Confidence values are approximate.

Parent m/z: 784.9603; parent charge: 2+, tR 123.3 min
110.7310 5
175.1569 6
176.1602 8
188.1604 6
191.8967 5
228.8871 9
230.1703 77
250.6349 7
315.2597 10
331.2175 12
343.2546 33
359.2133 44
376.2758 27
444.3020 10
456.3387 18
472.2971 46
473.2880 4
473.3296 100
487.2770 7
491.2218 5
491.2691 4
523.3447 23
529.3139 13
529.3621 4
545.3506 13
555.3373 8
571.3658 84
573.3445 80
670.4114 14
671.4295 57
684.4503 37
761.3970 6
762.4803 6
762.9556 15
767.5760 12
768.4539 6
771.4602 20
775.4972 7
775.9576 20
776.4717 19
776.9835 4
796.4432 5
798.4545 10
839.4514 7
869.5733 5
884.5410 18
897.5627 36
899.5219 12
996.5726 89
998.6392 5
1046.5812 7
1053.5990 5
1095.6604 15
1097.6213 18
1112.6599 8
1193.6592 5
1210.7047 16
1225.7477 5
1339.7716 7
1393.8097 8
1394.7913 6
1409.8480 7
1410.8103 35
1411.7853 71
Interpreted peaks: 376.2758 y1 +K[+229.1629] | 523.3447 y2 +F | 670.4114 y3 +F | 771.4602 y4 +T | 899.5219 y5 +Q | 996.5726 y6 +P | 1097.6213 y7 +T | 1210.7047 y8 +L | 359.2133 b1 +[+229.1629]-E | 472.2971 b2 +L | 573.3445 b3 +T | 798.4545 b5 +PQ | 1046.5812 b7 +TF | 555.3373 b3-H2O | 331.2175 a1 | 444.3020 a2 | 545.3506 a3 | 775.9576 p-H2O++ | 230.1703 intact tag
Best candidate: [+229.1629]-ELTPQTFFK[+229.1629]
Posterior probability: 99%
Mass error: +2.8 ppm; Cleavages seen: 8 of 8; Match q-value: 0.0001; Observed mass: 1567.906 Da
Likely also present: [+229.1629]-LIDIVNPTPK[+229.1629] (2+, m/z 784.50): 456.3387 b2 | 473.3296 y2 | 571.3658 b3 | 671.4295 y4 | 684.4503 b4 | 884.5410 y6 | 897.5627 b6 | 1095.6604 b8 | 1112.6599 y8

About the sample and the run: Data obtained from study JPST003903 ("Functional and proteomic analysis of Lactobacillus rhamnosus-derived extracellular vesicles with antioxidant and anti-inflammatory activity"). Material from Lacticaseibacillus rhamnosus was analysed. Sample details: strain: BS-Pro-8 (KCTC 15876BP); material: bacterial vesicles (extracellular vesicles and cell-derived vesicles, pooled); method: TMT 6-plex, nano-LC C18, Orbitrap Exploris 480; tmt channels: extracellular vesicles and cell-derived vesicles. Peptides were produced with trypsin as the protease. Which fragmentation method? HCD.